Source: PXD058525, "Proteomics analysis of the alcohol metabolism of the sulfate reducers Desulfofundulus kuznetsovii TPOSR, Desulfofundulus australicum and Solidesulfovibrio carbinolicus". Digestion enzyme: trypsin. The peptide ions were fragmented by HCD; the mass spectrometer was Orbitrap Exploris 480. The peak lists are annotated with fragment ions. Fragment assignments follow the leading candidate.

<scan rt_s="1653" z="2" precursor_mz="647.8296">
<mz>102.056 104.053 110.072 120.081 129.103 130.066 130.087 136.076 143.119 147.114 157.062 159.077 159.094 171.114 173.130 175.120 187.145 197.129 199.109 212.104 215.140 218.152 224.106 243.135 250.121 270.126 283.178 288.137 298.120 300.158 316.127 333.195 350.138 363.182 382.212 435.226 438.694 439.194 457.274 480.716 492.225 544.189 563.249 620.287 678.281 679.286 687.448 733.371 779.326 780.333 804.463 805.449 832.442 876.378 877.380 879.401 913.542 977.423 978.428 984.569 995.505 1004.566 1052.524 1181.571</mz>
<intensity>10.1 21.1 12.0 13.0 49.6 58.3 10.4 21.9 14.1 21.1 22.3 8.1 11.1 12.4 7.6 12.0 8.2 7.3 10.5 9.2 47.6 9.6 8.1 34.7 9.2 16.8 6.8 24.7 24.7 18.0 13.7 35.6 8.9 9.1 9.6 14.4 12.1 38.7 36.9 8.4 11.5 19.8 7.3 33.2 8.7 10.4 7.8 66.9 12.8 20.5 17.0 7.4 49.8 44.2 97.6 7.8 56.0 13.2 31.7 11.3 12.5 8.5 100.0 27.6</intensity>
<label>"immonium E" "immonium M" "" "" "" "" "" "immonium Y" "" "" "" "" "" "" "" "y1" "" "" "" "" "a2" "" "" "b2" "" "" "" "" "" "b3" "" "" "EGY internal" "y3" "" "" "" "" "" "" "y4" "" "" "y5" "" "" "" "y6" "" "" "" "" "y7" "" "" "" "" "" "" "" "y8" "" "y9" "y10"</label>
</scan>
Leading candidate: IEGYVIQEMGR, 0.99
Modified residues: none
Molecular formula: C56H91N15O18S
Theoretical neutral mass: 1293.6387 Da
Mass error: +4.6 ppm
Intensity explained: 34%
Bonds covered: 9 of 10
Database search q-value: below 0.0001
Protein: GNAT family N-acetyltransferase (C3Y92_15155, A0A4P6HP76)
Position in protein: 575-585
Observed mass: 1293.645 Da
Residues the ladder does not order: M9-G10
Likely also present: EWTPTDDDWK (2+), giving y1 147.114, y2 333.195, y4 563.249, y5 678.281, y6 779.326, y7 876.378, y8 977.423